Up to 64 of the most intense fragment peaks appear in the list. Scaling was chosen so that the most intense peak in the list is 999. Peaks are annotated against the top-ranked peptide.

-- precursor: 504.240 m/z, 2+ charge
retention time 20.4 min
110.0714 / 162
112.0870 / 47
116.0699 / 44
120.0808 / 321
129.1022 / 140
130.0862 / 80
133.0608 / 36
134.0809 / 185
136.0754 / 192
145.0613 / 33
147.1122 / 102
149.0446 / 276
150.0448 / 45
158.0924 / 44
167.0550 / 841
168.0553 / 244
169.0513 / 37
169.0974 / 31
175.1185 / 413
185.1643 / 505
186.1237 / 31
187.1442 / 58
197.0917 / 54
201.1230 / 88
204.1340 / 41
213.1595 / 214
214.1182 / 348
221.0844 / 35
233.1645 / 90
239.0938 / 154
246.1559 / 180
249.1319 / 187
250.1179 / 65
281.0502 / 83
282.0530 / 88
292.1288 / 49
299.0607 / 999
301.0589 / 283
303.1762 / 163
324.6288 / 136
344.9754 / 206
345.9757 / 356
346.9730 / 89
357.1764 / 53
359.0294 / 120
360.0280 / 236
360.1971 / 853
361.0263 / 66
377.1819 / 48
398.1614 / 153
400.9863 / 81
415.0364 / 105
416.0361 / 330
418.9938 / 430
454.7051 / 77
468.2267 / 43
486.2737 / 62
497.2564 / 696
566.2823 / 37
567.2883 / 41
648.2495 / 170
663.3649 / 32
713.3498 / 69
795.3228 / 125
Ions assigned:
y(1)	175.1185
y(2)	246.1559
y(3)	303.1762
y(4)	360.1971
y(5)	497.2564
y(5)++	249.1319
y(6)	648.2495
y(6)++	324.6288
y(7)	795.3228
y(7)++	398.1614
y(8)++	454.7051
b(2)	213.1595
y(1)-NH3	158.0924
a(2)	185.1643
imm. H	110.0714
imm. R-NH3	112.0870
imm. F	120.0808
Possible peptides:
1. VLFC[+47.9847]HGGAR [fairly confident]
Bond coverage: 8 of 8
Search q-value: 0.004
Measured neutral mass: 1006.465 Da
Order not shown by the fragments: none

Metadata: The proteins had been digested by trypsin. The measurements used Q Exactive as the mass spectrometer and HCD for fragmentation.